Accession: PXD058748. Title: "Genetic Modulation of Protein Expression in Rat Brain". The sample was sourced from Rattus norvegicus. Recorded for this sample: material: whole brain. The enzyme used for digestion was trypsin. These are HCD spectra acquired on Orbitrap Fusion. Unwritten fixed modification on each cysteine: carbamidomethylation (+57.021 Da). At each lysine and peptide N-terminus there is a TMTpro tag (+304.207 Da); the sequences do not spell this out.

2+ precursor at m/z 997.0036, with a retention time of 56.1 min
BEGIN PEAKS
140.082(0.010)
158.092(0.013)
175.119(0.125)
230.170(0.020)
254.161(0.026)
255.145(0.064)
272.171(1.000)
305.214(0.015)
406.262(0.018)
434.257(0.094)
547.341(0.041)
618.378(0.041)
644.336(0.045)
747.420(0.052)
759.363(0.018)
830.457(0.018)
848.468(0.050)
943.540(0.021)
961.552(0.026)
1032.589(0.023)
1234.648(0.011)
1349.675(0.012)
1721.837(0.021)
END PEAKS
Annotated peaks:
175.12,y1 +R
272.17,y2 +P
644.34,y6
759.36,y7 +D
434.26,b1 +E
547.34,b2 +L
618.38,b3 +A
747.42,b4 +E
848.47,b5 +T
961.55,b6 +I
1032.59,b7 +A
1234.65,b9 +SD
1349.68,b10 +D
1721.84,b14
158.09,y1-17
254.16,y2-18
255.15,y2-17
830.46,b5-18
943.54,b6-18
406.26,a1
305.21,intact tag
Likeliest peptide: ELAETIASDDGTVDPR
Conf.: very high, 99%
Could also be: -
Modified residues: only the fixed ones
Theoretical neutral mass: 1991.9972 Da
Explained intensity: 98%
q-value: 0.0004
Observed mass: 1991.993 Da
Order taken from the database: S8-D9, G11-D14